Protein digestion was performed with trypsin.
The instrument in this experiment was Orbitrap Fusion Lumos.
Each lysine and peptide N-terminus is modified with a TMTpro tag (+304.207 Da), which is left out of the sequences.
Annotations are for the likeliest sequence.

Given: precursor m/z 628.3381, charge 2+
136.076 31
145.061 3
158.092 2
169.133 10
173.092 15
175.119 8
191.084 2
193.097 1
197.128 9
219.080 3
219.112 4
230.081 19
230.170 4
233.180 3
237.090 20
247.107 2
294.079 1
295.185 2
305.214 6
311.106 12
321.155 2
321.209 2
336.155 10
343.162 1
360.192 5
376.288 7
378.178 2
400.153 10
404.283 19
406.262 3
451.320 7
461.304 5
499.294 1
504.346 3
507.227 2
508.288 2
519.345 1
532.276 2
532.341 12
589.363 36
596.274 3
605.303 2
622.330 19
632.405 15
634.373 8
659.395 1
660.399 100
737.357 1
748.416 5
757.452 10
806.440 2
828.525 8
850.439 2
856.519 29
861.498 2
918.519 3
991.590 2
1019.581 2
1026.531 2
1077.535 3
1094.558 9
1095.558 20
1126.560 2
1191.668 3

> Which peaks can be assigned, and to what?
- 660.399: b5
- 589.363: b4
- 136.076: Y immonium
- 856.519: b7
- 237.090: y2
- 404.283: b1
- 632.405: a5
- 173.092: y2-CH4SO
- 311.106: YM[Oxidation] internal
- 532.341: b3
- 757.452: b6
- 169.133: PV-CO internal
- 400.153: y3
- 336.155: y3-CH4SO
- 197.128: PV internal
- 828.525: a7
- 376.288: a1
- 305.214: tag ion
- 461.304: b2
- 360.192: PVY internal
- 596.274: y5
- 504.346: a3
- 219.080: y2-H2O
- 1019.581: b8
- 991.590: a8
- 532.276: y5-CH4SO
- 507.227: PVYM[Oxidation] internal

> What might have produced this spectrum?
VGAGAPVYM[Oxidation]A
Assignment confidence: secure
Competing matches: nothing close

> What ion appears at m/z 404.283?
That peak, m/z 404.283, is b1: the first residue (V), charge 1+.

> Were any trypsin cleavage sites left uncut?
The peptide contains none.